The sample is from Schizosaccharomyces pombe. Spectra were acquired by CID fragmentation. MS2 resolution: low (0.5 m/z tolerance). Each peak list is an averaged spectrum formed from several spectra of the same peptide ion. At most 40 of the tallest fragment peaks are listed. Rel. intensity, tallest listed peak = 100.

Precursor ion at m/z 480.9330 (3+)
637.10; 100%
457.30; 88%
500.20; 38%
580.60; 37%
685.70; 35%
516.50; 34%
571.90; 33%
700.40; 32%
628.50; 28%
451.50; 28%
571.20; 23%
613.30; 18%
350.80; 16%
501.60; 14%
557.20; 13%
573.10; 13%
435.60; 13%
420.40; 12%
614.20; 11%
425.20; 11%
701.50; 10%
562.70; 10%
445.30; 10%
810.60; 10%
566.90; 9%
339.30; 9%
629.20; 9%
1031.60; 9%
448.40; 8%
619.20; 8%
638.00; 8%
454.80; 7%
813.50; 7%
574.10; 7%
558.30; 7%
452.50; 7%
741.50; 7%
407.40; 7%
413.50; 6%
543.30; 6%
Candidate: APLQAFLSLSEHK - near certain
Mods: none | Cleavages seen: 8 of 12 | Order taken from the database: A5-F6, S10-K13
Peaks accounted for: 500.20 is y4 | 613.30 is y5 | 700.40 is y6 | 350.80 is y6 2+ | 813.50 is y7 | 407.40 is y7 2+ | 1031.60 is y9 | 516.50 is y9 2+ | 580.60 is y10 2+ | 637.10 is y11 2+ | 425.20 is y11 3+ | 685.70 is y12 2+ | 457.30 is y12 3+ | 741.50 is b7 | 628.50 is b6 or y11-NH3 2+ | 701.50 is y6 M+1